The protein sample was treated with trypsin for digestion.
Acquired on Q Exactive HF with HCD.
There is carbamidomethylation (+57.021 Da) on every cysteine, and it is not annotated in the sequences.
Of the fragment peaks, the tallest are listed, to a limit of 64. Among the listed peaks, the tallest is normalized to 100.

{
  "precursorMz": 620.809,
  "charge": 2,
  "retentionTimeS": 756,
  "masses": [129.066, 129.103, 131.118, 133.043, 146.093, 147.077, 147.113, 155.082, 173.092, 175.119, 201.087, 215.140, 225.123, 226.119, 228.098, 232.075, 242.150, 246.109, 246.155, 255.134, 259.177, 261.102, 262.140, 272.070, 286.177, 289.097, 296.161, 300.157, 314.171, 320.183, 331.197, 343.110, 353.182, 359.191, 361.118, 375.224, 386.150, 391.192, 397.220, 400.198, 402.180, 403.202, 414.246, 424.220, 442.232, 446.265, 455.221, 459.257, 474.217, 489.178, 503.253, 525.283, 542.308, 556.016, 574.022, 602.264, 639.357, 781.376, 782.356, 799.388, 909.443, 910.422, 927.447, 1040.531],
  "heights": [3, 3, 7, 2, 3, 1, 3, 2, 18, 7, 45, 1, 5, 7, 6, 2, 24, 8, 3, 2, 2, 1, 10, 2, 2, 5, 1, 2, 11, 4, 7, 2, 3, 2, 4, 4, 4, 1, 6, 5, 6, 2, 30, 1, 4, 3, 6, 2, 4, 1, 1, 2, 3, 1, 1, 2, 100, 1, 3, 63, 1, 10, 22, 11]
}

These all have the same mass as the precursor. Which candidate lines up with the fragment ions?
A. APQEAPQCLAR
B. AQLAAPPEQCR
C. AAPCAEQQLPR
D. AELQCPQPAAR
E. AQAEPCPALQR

Answer D: AELQCPQPAAR.

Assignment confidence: 99%
Annotation:
175.119  y1
246.155  y2
414.246  y4
542.308  y5
639.357  y6
320.183  y6^2+
799.388  y7
400.198  y7^2+
927.447  y8
1040.531  y9
201.087  b2
314.171  b3
442.232  b4
602.264  b5
397.220  y4-NH3
525.283  y5-NH3
782.356  y7-NH3
910.422  y8-NH3
296.161  b3-H2O
424.220  b4-H2O
173.092  a2
286.177  a3
226.119  internal-PQ
242.150  internal-LQ
261.102  internal-QC-CO
289.097  internal-QC
386.150  internal-QCP
402.180  internal-LQC
133.043  immonium C(cam)